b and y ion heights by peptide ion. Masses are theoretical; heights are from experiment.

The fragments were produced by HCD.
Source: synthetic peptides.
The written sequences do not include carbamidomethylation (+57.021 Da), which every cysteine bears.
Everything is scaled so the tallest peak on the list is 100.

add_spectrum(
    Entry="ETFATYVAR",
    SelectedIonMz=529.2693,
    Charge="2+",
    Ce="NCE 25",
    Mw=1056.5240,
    mz=[609.3355,508.2878,680.3726,827.4410,345.2245,246.1561,231.0975,414.2242,378.1660,175.1190,449.2031,464.7480,305.1714,340.6899,928.4887,550.2507,254.6475,713.3141],
    i=[100,69,62,50,29,20,19,10,7,7,4,3,3,2,2,1,1,1],
    annotation=["y5","y4","y6","y7","y3","y2","b2","y7^2","b3","y1","b4","y8^2","y5^2","y6^2","y8","b5","y4^2","b6"]
)

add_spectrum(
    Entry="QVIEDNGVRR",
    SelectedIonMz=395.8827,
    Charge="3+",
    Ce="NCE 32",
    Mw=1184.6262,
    mz=[301.1801,479.7569,423.2148,175.1190,358.6935,529.2911,331.2201,244.1586,845.4224,487.3099,228.1343],
    i=[100,100,91,80,39,14,4,4,4,3,3],
    annotation=["y5^2","y8^2","y7^2","y1","y6^2","y9^2","y2","y4^2","y7","y4","b2"]
)

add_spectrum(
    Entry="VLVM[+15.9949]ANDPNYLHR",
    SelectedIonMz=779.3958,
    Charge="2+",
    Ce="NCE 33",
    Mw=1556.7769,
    mz=[799.4210,213.1598,1099.5280,312.1779,1028.4908,175.1190,312.2282,425.2619,914.4479,1246.5634,623.7853,673.3195,459.2636,588.3253,1345.6317,400.2141,759.3705,702.3682,550.2676,530.3007,729.8616,514.7490,644.3436,970.4662,692.3399,457.7276],
    i=[100,41,26,17,17,16,13,11,10,9,7,7,5,5,3,3,2,2,2,2,2,2,1,1,1,1],
    annotation=["y6","b2","y9","y2","y8","y1","b3","y3","y7","y10","y10^2","y11^2","b4","y4","y11","y6^2","b7","y5","y9^2","b5","y12^2","y8^2","b6","b9","b12^2","y7^2"]
)

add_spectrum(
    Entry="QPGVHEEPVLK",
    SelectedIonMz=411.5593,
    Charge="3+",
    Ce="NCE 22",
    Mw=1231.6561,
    mz=[504.2797,456.3181,426.2347,228.6627,147.1128,260.1969,552.8060,714.4033,585.3607,475.7689,543.7825,359.2653,851.4622],
    i=[100,33,27,14,13,10,10,8,4,4,3,2,1],
    annotation=["y9^2","y4","y7^2","y4^2","y1","y2","y10^2","y6","y5","y8^2","b10^2","y3","y7"]
)